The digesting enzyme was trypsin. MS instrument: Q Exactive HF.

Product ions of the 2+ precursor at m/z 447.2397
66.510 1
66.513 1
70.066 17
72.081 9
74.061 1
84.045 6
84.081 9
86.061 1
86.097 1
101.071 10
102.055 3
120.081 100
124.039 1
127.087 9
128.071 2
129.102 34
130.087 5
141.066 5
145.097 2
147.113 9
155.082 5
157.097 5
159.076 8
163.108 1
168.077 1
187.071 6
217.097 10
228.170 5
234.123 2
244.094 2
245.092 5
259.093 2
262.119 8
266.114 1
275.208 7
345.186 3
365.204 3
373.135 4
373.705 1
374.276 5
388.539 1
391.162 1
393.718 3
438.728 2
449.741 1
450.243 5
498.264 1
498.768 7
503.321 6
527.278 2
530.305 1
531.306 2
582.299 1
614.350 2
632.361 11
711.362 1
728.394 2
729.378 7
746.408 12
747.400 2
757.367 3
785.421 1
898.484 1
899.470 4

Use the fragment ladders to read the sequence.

Precursor m/z = 447.2397, charge = 2+, neutral mass = 892.465 Da.

y series, read from the C-terminus, beginning at water plus a proton (19.018):
y1 147.113: +128.095 = K
y2 275.208: +128.095 = K
y3 374.276: +99.068 = V
y4 503.321: +129.045 = E
y5 632.361: +129.040 = E
y6 746.408: +114.047 = N
MH+ exceeds the last y ion by 147.06, corresponding to F

b-ion ladder, read starting at the N-terminus, from a single proton (1.007):
b2 262.119: +261.112 = maybe F + N; order not shown
b3 391.162: +129.043 = E

The sequence assigned to this spectrum is FNEEVKK, and its computed mass is 892.465 Da.

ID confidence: 0.99
Peaks accounted for: {"Imm-V": 72.081, "Imm-E-18": 84.045, "Imm-K-17": 84.081, "Imm-E": 102.055, "Imm-F": 120.081, "y1-18": 129.102, "y1-17": 130.087, "y1": 147.113, "int VK": 228.170, "a2": 234.123, "int NE": 244.094, "b2-17": 245.092, "int EE": 259.093, "b2": 262.119, "y2": 275.208, "int NEE": 373.135, "y6^2": 373.705, "y3": 374.276, "b3": 391.162, "p-17^2": 438.728, "y4": 503.321, "y5-18": 614.350, "y5": 632.361, "y6-18": 728.394, "y6-17": 729.378, "y6": 746.408}